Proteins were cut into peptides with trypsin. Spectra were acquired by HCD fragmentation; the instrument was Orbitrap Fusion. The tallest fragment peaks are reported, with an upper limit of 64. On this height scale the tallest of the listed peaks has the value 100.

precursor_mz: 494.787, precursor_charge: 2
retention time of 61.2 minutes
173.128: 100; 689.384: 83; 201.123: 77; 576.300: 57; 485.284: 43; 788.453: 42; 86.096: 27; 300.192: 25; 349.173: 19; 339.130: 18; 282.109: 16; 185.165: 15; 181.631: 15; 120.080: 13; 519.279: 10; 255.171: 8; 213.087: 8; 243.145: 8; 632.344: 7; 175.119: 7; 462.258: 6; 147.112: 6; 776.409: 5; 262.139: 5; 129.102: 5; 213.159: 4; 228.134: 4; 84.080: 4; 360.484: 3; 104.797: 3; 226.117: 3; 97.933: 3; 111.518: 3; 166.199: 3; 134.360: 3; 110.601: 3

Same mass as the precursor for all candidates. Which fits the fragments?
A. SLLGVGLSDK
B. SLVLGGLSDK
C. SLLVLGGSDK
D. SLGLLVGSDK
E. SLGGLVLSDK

Choice B, SLVLGGLSDK.

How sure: 99%
Peak labels: 147.112 [y1] | 262.139 [y2] | 349.173 [y3] | 462.258 [y4] | 519.279 [y5] | 576.300 [y6] | 689.384 [y7] | 788.453 [y8] | 201.123 [b2] | 300.192 [b3] | 129.102 [y1-H2O] | 173.128 [a2] | 185.165 [internal-LV-CO] | 213.159 [internal-LV] | 228.134 [internal-LGG] | 84.080 [K-NH3 immonium] | 86.096 [L/I immonium]